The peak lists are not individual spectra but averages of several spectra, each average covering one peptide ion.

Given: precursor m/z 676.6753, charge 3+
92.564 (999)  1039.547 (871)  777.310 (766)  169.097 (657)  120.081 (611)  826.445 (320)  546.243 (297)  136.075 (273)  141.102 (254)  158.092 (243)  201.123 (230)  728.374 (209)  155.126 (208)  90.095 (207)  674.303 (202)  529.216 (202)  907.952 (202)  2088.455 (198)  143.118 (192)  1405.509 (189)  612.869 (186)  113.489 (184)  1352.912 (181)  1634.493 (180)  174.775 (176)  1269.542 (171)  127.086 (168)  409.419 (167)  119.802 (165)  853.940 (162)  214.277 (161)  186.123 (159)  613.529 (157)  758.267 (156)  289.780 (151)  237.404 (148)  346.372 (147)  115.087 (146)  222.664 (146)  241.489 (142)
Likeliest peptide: VNVGGDRLLDIVCGAPNC(cam)R
Chance of being right: 90%
Alternative assignments: none
Elemental formula: C83H142N28O27S2 | Calculated mass: 2027.0041 Da | Bond coverage: 5 of 18 | Taxon: Escherichia coli | Residues the ladder does not order: V1-N2, V3-D10, I11-V12, G14-A15, P16-R19
Fragment annotation:
546.24 → y4
674.30 → y6
777.31 → y7
907.95 → y17^2+
1039.55 → b10
158.09 → y1-17
529.22 → y4-17
186.12 → a2

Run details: Material from Escherichia coli was analysed. Note that fragmentation was by HCD.